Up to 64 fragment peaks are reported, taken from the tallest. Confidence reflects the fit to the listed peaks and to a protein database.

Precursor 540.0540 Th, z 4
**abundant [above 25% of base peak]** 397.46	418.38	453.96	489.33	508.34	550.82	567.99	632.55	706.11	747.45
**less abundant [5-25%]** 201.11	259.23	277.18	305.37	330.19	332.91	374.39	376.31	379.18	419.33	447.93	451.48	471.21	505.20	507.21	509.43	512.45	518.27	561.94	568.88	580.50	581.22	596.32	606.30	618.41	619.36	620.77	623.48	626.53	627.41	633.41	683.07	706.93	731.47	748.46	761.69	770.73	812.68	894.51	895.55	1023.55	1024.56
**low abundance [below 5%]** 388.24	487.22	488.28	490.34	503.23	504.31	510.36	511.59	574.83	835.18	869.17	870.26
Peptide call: [iTRAQ8plex]-IAEEFEVELERGK[iTRAQ8plex] (confidence 99%)
Modified residues: an iTRAQ 8-plex tag on the N-terminus and an iTRAQ 8-plex tag on K13
Mass error: -3.2 ppm
Cleavages seen: 12 of 12
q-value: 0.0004
From protein: Pyruvate carboxylase, mitochondrial (Pc, P52873)
Protein positions: 1044-1056
Peaks accounted for:
mz,ion
451.48,y1+
508.34,y2+
332.91,y3++
397.46,y4++
453.96,y5++
518.27,y6++
567.99,y7++
379.18,y7+++
632.55,y8++
706.11,y9++
770.73,y10++
835.18,y11++
418.38,b1+
489.33,b2+
618.41,b3+
374.39,b4++
894.51,b5+
447.93,b5++
1023.55,b6+
512.45,b6++
561.94,b7++
626.53,b8++
683.07,b9++
623.48,y8-H2O++
471.21,y9+++ or b2-H2O+
747.45,b4+ or b10++
419.33,b1+ isotope
619.36,b3+ isotope
895.55,b5+ isotope
1024.56,b6+ isotope

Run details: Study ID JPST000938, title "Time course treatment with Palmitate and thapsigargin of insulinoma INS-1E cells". The sample derives from Rattus rattus. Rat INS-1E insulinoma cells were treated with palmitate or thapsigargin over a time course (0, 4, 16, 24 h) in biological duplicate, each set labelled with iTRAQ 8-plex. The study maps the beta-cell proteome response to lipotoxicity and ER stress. Sample conditions: material: INS-1E insulinoma cells; strain: INS-1E. Digestion enzyme: trypsin. Peptides were fragmented with CID and the spectra were recorded on LTQ Orbitrap Velos. Fragment masses are of low resolution, good to about 0.5 m/z.